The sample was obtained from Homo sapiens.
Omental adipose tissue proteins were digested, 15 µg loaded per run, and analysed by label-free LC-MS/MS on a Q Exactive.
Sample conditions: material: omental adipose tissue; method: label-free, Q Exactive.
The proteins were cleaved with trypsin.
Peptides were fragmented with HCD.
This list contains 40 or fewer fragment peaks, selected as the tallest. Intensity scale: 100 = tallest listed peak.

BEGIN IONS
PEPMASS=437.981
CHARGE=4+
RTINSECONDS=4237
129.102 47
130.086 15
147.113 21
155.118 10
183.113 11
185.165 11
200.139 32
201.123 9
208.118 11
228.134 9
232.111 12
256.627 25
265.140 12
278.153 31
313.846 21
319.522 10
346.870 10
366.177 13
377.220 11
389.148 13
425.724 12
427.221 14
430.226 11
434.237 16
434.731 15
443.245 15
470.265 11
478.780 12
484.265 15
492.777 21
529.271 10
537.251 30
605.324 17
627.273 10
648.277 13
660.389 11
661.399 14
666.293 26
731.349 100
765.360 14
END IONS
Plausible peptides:
* KREDDKLVVEC[+57.0215]VMK (confidence 99%)
Elemental formula: C73H129N21O24S2; Calculated mass: 1747.8961 Da; Explained intensity: 50%; Cleavages seen: 8 of 13; Measured neutral mass: 1747.895 Da
Explained peaks:
147.11,y1
278.15,y2
377.22,y3
537.25,y4
666.29,y5
765.36,y6
529.27,b4
265.14,b4^2
443.25,b7^2
492.78,b8^2
129.10,y1-18
130.09,y1-17
648.28,y5-18
256.63,b4-17^2
627.27,b5-17
434.24,b7-18^2
434.73,b7-17^2
484.27,b8-17^2
389.15,int(VEC[+57.0215])